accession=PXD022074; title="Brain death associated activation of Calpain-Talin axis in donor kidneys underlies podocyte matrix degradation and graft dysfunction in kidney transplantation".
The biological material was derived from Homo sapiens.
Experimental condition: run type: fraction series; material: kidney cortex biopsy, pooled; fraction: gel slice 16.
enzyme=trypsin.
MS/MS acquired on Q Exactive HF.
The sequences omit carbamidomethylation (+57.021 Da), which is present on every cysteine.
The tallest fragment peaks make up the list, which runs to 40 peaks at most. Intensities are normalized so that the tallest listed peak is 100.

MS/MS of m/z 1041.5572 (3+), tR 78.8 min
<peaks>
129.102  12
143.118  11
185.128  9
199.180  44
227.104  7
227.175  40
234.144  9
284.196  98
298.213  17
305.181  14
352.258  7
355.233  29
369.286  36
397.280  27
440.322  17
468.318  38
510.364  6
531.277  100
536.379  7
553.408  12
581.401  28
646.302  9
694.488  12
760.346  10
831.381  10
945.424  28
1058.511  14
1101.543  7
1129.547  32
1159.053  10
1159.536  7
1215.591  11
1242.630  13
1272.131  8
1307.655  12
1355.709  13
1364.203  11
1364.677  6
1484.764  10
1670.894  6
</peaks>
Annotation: 129.102: y1-H2O; 185.128: int(LA); 199.180: a2; 227.104: int(PE); 227.175: b2; 234.144: y2; 284.196: b3; 298.213: int(ILA); 305.181: y3; 355.233: int(GILA); 369.286: a4; 397.280: b4; 510.364: b5; 531.277: y5; 553.408: a6; 581.401: b6; 646.302: y6; 694.488: b7; 760.346: y7; 831.381: y8; 945.424: y9; 1058.511: y10; 1129.547: y11; 1242.630: y12; 1355.709: y13
Match: ILGILALIDEGETDWKLIAINANDPEASK - 99%
Modified residues: none | Intensity explained: 79% | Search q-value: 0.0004 | From protein: Inorganic pyrophosphatase 2, mitochondrial (PPA2, Q9H2U2) | Protein's organism: Homo sapiens | Measured neutral mass: 3121.650 Da | Residues the ladder does not order: I8-K16, P25-E26, S28-K29